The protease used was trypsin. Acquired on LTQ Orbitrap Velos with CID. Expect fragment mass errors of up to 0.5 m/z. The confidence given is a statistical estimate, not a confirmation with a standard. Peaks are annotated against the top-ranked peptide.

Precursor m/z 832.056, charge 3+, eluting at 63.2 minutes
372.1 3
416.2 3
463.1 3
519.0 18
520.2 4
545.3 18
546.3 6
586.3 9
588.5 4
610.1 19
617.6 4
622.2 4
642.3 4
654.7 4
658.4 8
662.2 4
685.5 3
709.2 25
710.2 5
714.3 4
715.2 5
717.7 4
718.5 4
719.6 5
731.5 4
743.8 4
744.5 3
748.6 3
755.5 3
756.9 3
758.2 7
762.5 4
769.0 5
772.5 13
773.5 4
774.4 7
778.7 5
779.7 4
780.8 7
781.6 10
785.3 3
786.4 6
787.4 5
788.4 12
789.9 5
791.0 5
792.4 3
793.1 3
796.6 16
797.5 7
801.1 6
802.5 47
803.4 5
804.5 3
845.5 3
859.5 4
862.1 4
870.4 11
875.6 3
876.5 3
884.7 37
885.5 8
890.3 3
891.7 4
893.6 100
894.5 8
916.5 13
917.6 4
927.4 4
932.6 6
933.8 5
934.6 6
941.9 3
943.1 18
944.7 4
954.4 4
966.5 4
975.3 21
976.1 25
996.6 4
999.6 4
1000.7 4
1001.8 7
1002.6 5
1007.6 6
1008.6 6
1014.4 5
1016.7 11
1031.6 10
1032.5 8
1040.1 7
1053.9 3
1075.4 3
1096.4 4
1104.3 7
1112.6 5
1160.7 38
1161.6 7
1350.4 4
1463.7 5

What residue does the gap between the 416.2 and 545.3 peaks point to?
Delta = 129.1; match: glutamate (E) (residue mass 129.0).

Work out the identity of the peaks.
416.2 y3 +QLR; 545.3 y4 +E; 658.4 y5 +I; 772.5 y6 +N; 859.5 y7 +S; 916.5 y8 +G; 1031.6 y9 +D; 788.4 y13^2; 893.6 y15^2 +PL; 943.1 y16^2 +V; 1016.7 y17^2 +F; 463.1 b3 +[Acetyl]-MEC[Carbamidomethyl]; 610.1 b4 +F; 709.2 b5 +V; 1463.7 b11; 789.9 b12^2 +D; 975.3 b16^2; 1160.7 b19^2 +EQL; 1014.4 y9-17; 884.7 y15-18^2; 546.3 y4 M+1; 710.2 b5 M+1; 773.5 y6 M+1; 917.6 y8 M+1; 1032.5 y9 M+1

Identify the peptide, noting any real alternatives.
* [Acetyl]-MEC[Carbamidomethyl]FVPLRC[Carbamidomethyl]DLDGSNIEQLR 0.99

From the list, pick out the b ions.
b3, b4, b5, b11, b12, b16 and b19.

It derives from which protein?
Trafficking protein particle complex II-specific subunit 65 (TRS65, P32893), residues 1 to 20.

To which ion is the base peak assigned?
m/z: 893.6 | Ion: y15^2 | Description: the last 15 residues (PLRCDLDGSNIEQLR), charge 2+

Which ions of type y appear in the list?
y3, y4, y5, y6, y7, y8, y9, y13, y15, y16 and y17.